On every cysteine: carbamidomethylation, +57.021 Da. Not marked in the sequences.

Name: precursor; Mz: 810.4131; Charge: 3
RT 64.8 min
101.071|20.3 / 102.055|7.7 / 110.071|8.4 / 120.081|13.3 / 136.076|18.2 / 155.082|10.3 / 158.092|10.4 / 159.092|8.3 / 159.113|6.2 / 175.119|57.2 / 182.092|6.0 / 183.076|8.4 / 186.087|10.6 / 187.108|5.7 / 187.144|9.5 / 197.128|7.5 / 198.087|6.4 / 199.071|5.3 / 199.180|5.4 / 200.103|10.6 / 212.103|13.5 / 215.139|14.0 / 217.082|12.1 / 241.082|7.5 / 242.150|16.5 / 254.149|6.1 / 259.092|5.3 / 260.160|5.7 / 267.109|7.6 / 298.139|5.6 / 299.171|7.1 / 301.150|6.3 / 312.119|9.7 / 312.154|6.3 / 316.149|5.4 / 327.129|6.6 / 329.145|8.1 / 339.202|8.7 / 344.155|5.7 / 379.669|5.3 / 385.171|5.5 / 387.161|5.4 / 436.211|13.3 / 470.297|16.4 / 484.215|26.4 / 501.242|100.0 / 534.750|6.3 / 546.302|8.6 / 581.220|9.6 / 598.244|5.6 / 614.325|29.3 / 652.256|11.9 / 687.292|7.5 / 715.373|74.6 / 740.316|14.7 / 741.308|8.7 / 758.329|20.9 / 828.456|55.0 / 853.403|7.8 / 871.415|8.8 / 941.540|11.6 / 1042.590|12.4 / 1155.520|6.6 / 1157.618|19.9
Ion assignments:
501.242,y4
715.373,y6
175.119,y1
828.456,y7
614.325,y5
484.215,y4-NH3
758.329,b8
101.071,a1
1157.618,y10
242.150,int(LQ)
740.316,b8-H2O
215.139,int(TL)
212.103,int(PN)
1042.590,y9
217.082,int(DT)
941.540,y8
200.103,b2
158.092,y1-NH3
312.119,b3-NH3
187.144,int(TL-CO)
871.415,b9
741.308,b8-NH3
183.076,b2-NH3
329.145,b3
853.403,b9-H2O
102.055,E immonium
197.128,int(TL-H2O)
241.082,int(EE-H2O)
687.292,b7
1155.520,b12-H2O
327.129,int(PND)
301.150,a3
159.113,int(SV-CO)
182.092,b2-H2O
187.108,int(SV)
298.139,int(VDT-H2O)
598.244,b6-H2O
387.161,y3-NH3
316.149,int(VDT)
199.071,int(DT-H2O)
259.092,int(EE)
Top hit: QAEEGTAALQSSVDTLITIPNDR
Certainty: 99%
Also possible: n/a
Modifications: none | Formula: C101H169N29O40 | Theoretical neutral mass: 2428.2082 Da | Precursor mass error: +3.8 ppm | Organism: Synechococcus elongatus | Neutral mass: 2428.217 Da | Order taken from the database: Q1-A2, E4-A7, Q10-V13, P20-D22

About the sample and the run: The sample under study is from Synechococcus elongatus PCC 7942 = FACHB-805. Sample conditions: strain: PCC 7942; material: isolated thylakoid membranes; genotype: wild type; medium: BG11; treatment: growth light (40 µmol photons m-2 s-1); time: 14 days. Digestion: trypsin. Note that the instrument was Q Exactive.